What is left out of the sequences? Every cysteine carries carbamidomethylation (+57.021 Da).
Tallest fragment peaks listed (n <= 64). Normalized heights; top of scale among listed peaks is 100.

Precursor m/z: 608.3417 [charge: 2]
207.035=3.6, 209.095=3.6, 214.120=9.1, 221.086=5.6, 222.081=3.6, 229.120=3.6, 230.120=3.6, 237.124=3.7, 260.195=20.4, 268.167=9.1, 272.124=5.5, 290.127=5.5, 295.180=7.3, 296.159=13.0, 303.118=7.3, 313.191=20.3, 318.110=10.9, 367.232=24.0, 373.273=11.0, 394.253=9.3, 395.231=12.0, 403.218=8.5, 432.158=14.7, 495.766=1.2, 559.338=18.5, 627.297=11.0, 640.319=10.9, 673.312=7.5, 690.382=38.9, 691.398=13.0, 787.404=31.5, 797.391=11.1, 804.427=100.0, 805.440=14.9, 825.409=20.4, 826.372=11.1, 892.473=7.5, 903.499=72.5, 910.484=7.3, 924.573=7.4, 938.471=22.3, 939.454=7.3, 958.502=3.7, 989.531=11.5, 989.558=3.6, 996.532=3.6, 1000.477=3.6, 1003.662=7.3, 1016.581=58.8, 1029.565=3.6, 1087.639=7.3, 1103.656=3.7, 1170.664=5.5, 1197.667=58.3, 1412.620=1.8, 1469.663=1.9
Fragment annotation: y2 260.20; y5 559.34; y6 690.38; y7 804.43; y8 903.50; y9 1016.58; y10 1087.64; b3 313.19; y7-17 787.40; b3-18 295.18; b3-17 296.16; b4-18 394.25; b4-17 395.23; b6-17 640.32; b8-18 825.41; b8-17 826.37; b9-18 938.47; b9-17 939.45; int VN 214.12; int MGE 318.11; int NMGE 432.16
Matches:
1. QALVNMGEILK (0.99)
Modified residues: none; Chemical formula: C53H94N14O16S; Precursor mass error: -0.4 ppm; Share of listed intensity explained: 64%; Bonds covered: 7 of 10; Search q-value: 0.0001; Measured neutral mass: 1214.669 Da; Residues the ladder does not order: G7-I9, L10-K11

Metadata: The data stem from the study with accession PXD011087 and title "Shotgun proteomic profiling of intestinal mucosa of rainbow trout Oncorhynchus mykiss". The sample is from Oncorhynchus mykiss. Conditions of this sample: material: posterior intestinal mucosa; treatment: mock exposure (sterile tryptic soya broth); time: 3 days post exposure; extract: FASP tryptic digest. enzyme=trypsin. MS instrument: TripleTOF 5600.